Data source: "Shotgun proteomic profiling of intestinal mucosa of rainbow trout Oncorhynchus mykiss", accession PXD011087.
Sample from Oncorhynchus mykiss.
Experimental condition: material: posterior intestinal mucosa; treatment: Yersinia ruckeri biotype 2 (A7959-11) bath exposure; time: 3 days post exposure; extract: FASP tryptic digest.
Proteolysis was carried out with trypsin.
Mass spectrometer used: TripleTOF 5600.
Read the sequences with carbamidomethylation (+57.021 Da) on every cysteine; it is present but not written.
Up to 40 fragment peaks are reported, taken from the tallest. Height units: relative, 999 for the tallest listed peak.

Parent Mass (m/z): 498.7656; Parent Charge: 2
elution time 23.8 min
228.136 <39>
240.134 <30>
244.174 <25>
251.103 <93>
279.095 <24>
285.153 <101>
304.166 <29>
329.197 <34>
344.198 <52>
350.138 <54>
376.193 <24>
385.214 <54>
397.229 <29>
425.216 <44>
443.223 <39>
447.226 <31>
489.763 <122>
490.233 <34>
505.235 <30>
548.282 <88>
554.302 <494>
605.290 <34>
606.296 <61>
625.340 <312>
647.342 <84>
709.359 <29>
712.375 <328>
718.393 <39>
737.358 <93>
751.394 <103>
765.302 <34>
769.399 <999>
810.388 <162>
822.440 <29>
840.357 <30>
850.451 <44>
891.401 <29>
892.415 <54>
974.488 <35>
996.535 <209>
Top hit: GGIGSAGPAGPR
ID confidence: probable, 90%
PTMs: none
Chemical formula: C41H69N15O14
Mass error: +1.8 ppm
Explained intensity: 63%
Backbone bonds with an ion: 5 of 11
Neutral mass: 995.517 Da
Order not fixed by the main ion series: G1-I3, G7-A9, G10-R12
Assigned peaks:
228.14 b3
285.15 b4
329.20 y3
376.19 y9-H2O^2+
425.22 b6-H2O
443.22 b6
489.76 precursor-H2O^2+
554.30 y6
625.34 y7
712.38 y8
751.39 y9-H2O
769.40 y9